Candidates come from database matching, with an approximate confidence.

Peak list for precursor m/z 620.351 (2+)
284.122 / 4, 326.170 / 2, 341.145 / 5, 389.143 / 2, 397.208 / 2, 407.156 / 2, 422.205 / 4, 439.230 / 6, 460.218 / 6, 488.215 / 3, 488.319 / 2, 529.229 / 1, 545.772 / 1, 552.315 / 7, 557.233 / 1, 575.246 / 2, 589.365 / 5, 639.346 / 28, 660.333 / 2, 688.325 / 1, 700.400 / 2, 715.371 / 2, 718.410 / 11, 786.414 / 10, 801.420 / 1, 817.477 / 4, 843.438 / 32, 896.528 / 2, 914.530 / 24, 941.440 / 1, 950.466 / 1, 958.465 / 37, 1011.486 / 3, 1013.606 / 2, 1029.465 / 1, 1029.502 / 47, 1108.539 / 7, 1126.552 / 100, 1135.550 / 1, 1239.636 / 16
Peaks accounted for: 488.319 (y4); 589.365 (y5 +T); 718.410 (y6 +E); 817.477 (y7 +V); 914.530 (y8 +P); 1013.606 (y9 +V); 326.170 (b3 +EPV); 700.400 (y6-18); 896.528 (y8-18)
First choice: EPVPVETLSIR
Assignment confidence: 90%
Alternatives: none
Modifications: none | Molecular formula: C55H94N14O18 | Protein: Small nuclear ribonucleoprotein Sm D1 (smd1, O42661) | Order taken from the database: E1-P2, L8-R11
Another precursor seems to contribute: IPADGFSLYTR, 2+, precursor 620.32. Ions: 397.208 (b4); 439.230 (y3); 552.315 (y4); 639.346 (y5); 688.325 (b7); 786.414 (y6); 843.438 (y7); 958.465 (y8); 1029.502 (y9); 1126.552 (y10)

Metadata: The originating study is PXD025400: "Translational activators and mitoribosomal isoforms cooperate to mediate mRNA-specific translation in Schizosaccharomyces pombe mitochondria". The sample was prepared from Schizosaccharomyces pombe 927. Sample details: material: mitochondria; extract: anti-cMyc immunoprecipitate. Proteins were cut into peptides with trypsin. Instrument of acquisition: timsTOF Pro.